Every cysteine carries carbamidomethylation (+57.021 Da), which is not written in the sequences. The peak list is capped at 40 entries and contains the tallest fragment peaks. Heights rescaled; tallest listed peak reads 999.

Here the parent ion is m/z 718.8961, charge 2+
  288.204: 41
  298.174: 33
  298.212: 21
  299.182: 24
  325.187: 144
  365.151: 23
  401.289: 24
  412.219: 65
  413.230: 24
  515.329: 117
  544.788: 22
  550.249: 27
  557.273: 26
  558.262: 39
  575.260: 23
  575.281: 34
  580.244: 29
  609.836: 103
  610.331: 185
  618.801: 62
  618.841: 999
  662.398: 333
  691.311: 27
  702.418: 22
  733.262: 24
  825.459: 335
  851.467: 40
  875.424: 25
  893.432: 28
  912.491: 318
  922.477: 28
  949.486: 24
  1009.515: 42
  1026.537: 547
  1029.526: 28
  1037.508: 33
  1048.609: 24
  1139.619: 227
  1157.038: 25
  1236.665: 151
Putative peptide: SLPLNSYFNIIR
Confidence: 0.65
Competing matches: SLPINSYFNIIR 0.30
Peak annotations, taking the likeliest candidate: 288.20 y2, 401.29 y3, 515.33 y4, 662.40 y5, 825.46 y6, 413.23 y6(2+), 912.49 y7, 1026.54 y8, 1139.62 y9, 1236.67 y10, 618.84 y10(2+), 298.17 b3, 922.48 b8, 1009.52 y8-NH3, 609.84 y10-H2O(2+), 610.33 y10-NH3(2+), 325.19 internal-PLN, 412.22 internal-PLNS, 575.28 internal-PLNSY

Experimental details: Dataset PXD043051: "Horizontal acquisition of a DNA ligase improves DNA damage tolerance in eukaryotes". The biological source of the sample is Adineta vaga. Conditions of this sample: material: whole animal soluble protein extract. Proteins were subjected to digestion with trypsin. Acquisition instrument: timsTOF Pro.